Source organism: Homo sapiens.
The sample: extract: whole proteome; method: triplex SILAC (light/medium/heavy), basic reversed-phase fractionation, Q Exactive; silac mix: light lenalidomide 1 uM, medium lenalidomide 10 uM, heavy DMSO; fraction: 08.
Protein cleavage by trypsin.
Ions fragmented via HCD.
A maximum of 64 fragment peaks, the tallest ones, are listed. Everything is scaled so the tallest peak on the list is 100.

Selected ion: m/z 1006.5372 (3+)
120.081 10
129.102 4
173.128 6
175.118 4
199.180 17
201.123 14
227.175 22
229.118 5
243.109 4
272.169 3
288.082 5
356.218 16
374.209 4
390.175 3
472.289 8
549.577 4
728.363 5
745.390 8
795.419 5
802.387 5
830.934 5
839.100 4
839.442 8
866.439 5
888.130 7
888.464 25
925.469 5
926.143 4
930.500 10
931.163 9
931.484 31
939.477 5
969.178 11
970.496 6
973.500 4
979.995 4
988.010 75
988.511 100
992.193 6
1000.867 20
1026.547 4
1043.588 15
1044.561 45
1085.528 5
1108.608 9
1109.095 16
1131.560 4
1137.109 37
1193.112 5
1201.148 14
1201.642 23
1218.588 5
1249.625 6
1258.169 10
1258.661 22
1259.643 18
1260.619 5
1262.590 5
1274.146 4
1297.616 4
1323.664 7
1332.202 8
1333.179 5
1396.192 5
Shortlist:
* LLEFNQGKLPFAAAQIGNSFRNEISPR, 0.90
Chemical formula: C136H213N39O39
Calculated mass: 3016.5883 Da
Error: +0.5 ppm
Matched intensity: 68%
Cleavages seen: 12 of 26
From protein: Glycine--tRNA ligase (GARS1, P41250)
Location: 311-337
Residues the ladder does not order: F11-E23, I24-S25
Peak assignments:
* 988.511 = y18^2 M+1
* 988.010 = y18^2
* 1044.561 = y19^2
* 1137.109 = y21^2
* 1201.642 = y22^2 M+1
* 227.175 = b2
* 1258.661 = y23^2 M+1
* 1000.867 = parent-NH3^3
* 199.180 = a2
* 356.218 = b3
* 1043.588 = b9
* 201.123 = internal-IS
* 1201.148 = y22^2
* 1258.169 = y23^2
* 120.081 = immonium F
* 930.500 = b8
* 1108.608 = y20^2
* 472.289 = y4
* 745.390 = b6
* 888.130 = y24^3
* 1249.625 = y23-NH3^2
* 173.128 = internal-IS-CO
* 1396.192 = y25^2
* 939.477 = y17^2
* 728.363 = b6-NH3
* 1026.547 = b9-NH3
* 175.118 = y1
* 243.109 = internal-NQ
* 272.169 = y2
* 390.175 = internal-FNQ